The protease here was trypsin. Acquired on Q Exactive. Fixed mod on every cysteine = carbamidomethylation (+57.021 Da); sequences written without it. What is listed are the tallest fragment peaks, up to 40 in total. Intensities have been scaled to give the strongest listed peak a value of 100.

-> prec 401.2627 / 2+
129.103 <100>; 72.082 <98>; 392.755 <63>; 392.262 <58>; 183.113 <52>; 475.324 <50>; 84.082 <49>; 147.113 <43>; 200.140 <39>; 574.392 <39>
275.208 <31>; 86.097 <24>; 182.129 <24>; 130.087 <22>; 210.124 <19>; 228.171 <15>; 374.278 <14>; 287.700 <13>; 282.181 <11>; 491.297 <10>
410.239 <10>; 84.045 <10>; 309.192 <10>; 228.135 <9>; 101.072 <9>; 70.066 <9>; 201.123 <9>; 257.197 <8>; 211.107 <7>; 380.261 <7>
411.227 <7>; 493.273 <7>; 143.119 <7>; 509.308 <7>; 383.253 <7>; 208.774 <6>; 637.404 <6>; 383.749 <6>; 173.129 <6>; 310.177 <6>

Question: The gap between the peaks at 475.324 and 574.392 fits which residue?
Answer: The spacing of 99.068 matches valine (V), whose residue mass is 99.068.

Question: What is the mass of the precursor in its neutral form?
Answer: The expression (m/z − 1.00728) × 2 evaluates to 800.511 Da.

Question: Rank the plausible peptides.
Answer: QVVTVKK
ID confidence: secure

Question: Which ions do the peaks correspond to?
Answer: {"147.113": "y1 +K", "275.208": "y2 +K", "374.278": "y3 +V", "475.324": "y4 +T", "574.392": "y5 +V", "287.700": "y5^2", "228.135": "b2 +QV", "129.103": "y1-H2O", "130.087": "y1-NH3", "257.197": "y2-H2O", "210.124": "b2-H2O", "211.107": "b2-NH3", "309.192": "b3-H2O", "310.177": "b3-NH3", "410.239": "b4-H2O", "411.227": "b4-NH3", "509.308": "b5-H2O", "637.404": "b6-H2O", "101.072": "a1", "200.140": "a2", "392.262": "precursor-H2O^2", "392.755": "precursor-NH3^2", "173.129": "int. VT-CO", "183.113": "int. VT-H2O", "201.123": "int. VT", "228.171": "int. VK", "72.082": "Imm-V", "84.045": "Imm-Q-NH3", "84.082": "Imm-K-NH3"}